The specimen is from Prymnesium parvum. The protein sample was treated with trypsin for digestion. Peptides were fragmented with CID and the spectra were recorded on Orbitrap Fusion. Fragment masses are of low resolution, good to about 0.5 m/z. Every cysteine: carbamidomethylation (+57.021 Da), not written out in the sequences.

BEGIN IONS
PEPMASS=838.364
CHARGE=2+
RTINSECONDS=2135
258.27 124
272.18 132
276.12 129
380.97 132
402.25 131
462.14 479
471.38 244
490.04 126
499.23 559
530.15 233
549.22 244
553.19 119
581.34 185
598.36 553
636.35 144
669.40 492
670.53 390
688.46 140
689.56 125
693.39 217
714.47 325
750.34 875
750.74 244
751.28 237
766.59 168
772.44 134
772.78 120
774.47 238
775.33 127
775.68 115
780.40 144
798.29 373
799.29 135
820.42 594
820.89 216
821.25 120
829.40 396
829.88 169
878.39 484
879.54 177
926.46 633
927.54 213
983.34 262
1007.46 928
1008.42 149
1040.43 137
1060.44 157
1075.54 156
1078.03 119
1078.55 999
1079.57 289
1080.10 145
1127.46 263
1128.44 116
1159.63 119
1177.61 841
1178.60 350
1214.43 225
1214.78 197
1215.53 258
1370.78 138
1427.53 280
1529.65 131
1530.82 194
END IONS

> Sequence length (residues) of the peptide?
The peptide is 17 residues long.

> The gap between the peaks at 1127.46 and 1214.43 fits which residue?
Difference 86.97, in line with serine (S) (residue mass 87.03).

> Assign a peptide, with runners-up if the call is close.
TM[+15.9949]GGVSM[+15.9949]EYSAGAGPTK - 99%

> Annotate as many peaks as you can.
b5 = 462.14 | p-H2O^2 = 829.40 | y15^2 = 714.47 | y15 = 1427.53 | y11 = 1127.46 | b6 = 549.22 | y6 = 530.15 | y12 = 1214.43 | b10 = 1075.54 | y8 = 688.46 | y14 = 1370.78 | b16 = 1529.65 | y4 = 402.25

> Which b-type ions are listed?
b5, b6, b10 and b16.

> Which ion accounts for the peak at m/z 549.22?
The peak at m/z 549.22 is b6: the first 6 residues (TMGGVS), charge 1+.